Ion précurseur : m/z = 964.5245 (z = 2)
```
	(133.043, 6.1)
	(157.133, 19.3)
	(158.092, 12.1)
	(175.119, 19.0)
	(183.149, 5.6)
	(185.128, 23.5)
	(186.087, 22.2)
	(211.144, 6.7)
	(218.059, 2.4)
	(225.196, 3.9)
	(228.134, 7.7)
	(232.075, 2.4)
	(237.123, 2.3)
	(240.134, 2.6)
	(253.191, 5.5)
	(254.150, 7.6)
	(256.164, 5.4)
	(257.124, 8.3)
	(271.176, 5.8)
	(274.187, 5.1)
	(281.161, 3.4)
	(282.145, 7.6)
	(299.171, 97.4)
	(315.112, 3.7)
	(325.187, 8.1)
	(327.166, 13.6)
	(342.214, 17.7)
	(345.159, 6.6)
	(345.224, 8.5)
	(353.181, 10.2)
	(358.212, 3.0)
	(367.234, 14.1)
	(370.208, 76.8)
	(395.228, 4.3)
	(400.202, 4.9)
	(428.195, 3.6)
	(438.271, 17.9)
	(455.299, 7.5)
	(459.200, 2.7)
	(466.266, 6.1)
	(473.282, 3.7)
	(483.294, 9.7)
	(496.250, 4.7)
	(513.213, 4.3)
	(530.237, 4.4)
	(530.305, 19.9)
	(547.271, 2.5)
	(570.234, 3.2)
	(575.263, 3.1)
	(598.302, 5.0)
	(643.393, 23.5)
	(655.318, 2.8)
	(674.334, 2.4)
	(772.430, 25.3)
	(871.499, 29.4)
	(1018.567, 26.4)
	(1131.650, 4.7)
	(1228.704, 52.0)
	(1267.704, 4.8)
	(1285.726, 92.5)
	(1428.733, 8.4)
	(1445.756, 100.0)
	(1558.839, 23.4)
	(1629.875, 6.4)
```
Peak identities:
| m/z | ion |
|---|---|
| 175.119 | y1 +R |
| 274.187 | y2 +V |
| 345.224 | y3 +A |
| 473.282 | y4 +Q |
| 530.305 | y5 +G |
| 643.393 | y6 +L |
| 772.430 | y7 +E |
| 871.499 | y8 +V |
| 1018.567 | y9 +F |
| 1131.650 | y10 +L |
| 1228.704 | y11 +P |
| 1285.726 | y12 +G |
| 1445.756 | y13 +C[Carbamidomethyl] |
| 1558.839 | y14 +L |
| 1629.875 | y15 +A |
| 185.128 | b2 +AL |
| 299.171 | b3 +N |
| 370.208 | b4 +A |
| 483.294 | b5 +L |
| 158.092 | y1-NH3 |
| 1267.704 | y12-H2O |
| 1428.733 | y13-NH3 |
| 281.161 | b3-H2O |
| 282.145 | b3-NH3 |
| 353.181 | b4-NH3 |
| 466.266 | b5-NH3 |
| 157.133 | a2 |
| 271.176 | a3 |
| 342.214 | a4 |
| 455.299 | a5 |
| 183.149 | internal-PL-CO |
| 186.087 | internal-NA |
| 211.144 | internal-PL |
| 218.059 | internal-C[Carbamidomethyl]G |
| 228.134 | internal-LN |
| 257.124 | internal-GQA |
| 315.112 | internal-C[Carbamidomethyl]GP |
| 345.159 | internal-ALC[Carbamidomethyl] |
| 358.212 | internal-PLF |
| 428.195 | internal-LC[Carbamidomethyl]GP |
| 459.200 | internal-NALC[Carbamidomethyl] |
| 133.043 | C(cam) immonium |
Candidate peptides:
1. ALNALC[Carbamidomethyl]GPLFVELGQAVR (secure)
Chemical formula: C86H142N24O24S; Monoisotopic mass: 1927.0350 Da; Backbone bonds with an ion: 16 of 17; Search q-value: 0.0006; Order not shown by the fragments: A1-L2

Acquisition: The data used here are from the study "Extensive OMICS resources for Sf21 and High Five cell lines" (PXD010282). Species in the dataset: Spodoptera frugiperda and Trichoplusia ni. The peptides come from proteins digested with trypsin. The software merged each recognised isotope cluster into one peak at charge 1.